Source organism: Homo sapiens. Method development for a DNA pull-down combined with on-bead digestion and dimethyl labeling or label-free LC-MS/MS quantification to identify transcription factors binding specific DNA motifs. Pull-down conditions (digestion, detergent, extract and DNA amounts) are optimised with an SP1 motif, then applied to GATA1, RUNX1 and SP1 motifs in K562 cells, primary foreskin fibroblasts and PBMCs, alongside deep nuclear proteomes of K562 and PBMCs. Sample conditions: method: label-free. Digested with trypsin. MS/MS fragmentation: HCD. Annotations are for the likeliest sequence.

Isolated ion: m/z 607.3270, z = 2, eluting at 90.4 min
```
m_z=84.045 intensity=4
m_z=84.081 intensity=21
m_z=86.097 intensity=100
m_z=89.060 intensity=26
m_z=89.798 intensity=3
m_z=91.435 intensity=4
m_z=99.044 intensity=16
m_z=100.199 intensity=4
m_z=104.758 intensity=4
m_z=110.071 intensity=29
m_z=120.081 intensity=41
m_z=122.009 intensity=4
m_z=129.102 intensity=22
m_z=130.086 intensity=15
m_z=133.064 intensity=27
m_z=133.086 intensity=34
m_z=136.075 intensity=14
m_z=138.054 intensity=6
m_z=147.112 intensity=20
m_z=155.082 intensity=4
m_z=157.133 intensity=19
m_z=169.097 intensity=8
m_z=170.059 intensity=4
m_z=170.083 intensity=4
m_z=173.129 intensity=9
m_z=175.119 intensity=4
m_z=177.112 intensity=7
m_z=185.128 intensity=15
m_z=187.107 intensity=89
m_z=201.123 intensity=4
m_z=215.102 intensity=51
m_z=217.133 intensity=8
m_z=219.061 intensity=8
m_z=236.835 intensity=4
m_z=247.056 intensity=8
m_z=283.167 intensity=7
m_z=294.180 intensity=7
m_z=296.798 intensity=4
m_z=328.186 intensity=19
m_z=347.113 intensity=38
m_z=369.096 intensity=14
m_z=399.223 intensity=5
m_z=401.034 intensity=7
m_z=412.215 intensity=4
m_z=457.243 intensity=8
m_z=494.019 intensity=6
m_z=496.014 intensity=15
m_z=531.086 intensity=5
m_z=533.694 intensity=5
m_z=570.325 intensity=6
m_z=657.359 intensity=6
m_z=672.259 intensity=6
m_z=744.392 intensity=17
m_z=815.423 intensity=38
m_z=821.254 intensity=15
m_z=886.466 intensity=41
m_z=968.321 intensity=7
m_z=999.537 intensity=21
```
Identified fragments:
- Imm-L/I, 86.097
- a2, 187.107
- b2, 215.102
- y8, 886.466
- Imm-F, 120.081
- y7, 815.423
- y1-H2O, 129.102
- Imm-K-NH3, 84.081
- y1, 147.112
- int. LA-CO, 157.133
- b3, 328.186
- y6, 744.392
- y1-NH3, 130.086
- int. LA, 185.128
- Imm-Y, 136.075
- int. SI-CO, 173.129
- y3, 457.243
- y2, 294.180
- y5, 657.359
- y4, 570.325
- b4, 399.223
- int. SI, 201.123
Interpretation: N[Deamidated]VLAASSIYFK, 0.80 / N[Deamidated]VLAASSLYFK, 0.20
The I/L forms fit the peaks equally well.